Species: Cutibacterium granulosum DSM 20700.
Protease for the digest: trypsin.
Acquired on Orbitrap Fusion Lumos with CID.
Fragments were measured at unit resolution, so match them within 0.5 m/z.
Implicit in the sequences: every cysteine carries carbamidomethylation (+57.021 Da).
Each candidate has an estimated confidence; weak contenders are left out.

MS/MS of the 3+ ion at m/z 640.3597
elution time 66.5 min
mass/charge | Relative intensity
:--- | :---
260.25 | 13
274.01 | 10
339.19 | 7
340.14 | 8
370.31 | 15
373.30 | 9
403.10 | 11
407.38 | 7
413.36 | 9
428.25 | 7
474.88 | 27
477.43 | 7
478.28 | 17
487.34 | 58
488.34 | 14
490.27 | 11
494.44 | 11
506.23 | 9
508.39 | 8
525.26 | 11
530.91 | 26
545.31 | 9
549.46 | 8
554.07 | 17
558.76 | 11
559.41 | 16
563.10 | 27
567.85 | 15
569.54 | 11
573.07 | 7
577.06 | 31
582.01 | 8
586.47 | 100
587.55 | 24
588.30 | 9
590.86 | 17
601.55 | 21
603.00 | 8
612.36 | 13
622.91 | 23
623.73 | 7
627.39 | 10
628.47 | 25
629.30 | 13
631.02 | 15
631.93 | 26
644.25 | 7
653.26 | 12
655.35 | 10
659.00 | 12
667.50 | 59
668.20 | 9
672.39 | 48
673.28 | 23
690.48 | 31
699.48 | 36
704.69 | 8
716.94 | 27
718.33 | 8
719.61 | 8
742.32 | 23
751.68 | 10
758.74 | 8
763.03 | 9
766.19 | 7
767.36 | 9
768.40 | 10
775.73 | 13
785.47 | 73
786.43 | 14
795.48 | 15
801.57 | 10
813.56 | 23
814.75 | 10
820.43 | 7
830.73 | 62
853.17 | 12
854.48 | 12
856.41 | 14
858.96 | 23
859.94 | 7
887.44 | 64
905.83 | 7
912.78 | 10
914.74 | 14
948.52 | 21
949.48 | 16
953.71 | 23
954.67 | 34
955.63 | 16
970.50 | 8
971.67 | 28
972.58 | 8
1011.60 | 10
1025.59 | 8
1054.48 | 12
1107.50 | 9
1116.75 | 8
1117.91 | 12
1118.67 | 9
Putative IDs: {"LAGQSSQLYGTNLVNLLK": "99%"}
Chemical formula: C85H143N23O27 | Theoretical neutral mass: 1918.0524 Da | Precursor error: +2.5 ppm | Bond coverage: 12 of 17 | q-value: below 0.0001 | Neutral mass: 1918.057 Da | Residues the ladder does not order: L1-Q4, S5-Q7
Assignments:
ion	m/z
y2	260.25
b4	370.31
y3	373.30
y7 2+	407.38
b9 2+	474.88
y9-H2O 2+	477.43
y4	487.34
y4 isotope	488.34
b11 2+	554.07
y10 2+	567.85
y5	586.47
y5 isotope	587.55
b7-NH3	655.35
b13 2+	667.50
b7	672.39
b7 isotope	673.28
y6	699.48
b14 2+	716.94
b8-NH3	768.40
y14 2+	775.73
b8	785.47
b8 isotope	786.43
y7	813.56
y7 isotope	814.75
b16 2+	830.73
b17 2+	887.44
y8	914.74
b9	948.52
y9	971.67
y9 isotope	972.58
y10-H2O	1116.75